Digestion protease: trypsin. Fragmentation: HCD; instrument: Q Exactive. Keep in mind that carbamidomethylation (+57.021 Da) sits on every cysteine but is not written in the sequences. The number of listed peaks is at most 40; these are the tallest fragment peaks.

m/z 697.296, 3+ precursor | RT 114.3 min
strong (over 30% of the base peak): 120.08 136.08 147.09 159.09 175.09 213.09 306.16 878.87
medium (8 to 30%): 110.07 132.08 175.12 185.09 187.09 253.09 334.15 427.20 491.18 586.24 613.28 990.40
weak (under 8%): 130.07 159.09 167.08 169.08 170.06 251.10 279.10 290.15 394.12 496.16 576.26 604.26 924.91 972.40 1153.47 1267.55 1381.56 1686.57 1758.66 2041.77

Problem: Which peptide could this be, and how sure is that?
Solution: FWPDYDLYDDFWHDR
Certainty: 98%

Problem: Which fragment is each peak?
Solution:
m/z 175.12: y1
m/z 290.15: y2
m/z 427.20: y3
m/z 613.28: y4
m/z 990.40: y7
m/z 1153.47: y8
m/z 878.87: y13(2+)
m/z 586.24: y13(3+)
m/z 334.15: b2
m/z 972.40: y7-H2O
m/z 306.16: a2
m/z 185.09: int PD-CO
m/z 213.09: int PD
m/z 251.10: int DY-CO
m/z 253.09: int HD
m/z 279.10: int DY
m/z 394.12: int DYD
m/z 491.18: int PDYD
m/z 604.26: int PDYDL
m/z 110.07: imm H
m/z 120.08: imm F
m/z 136.08: imm Y
m/z 159.09: imm W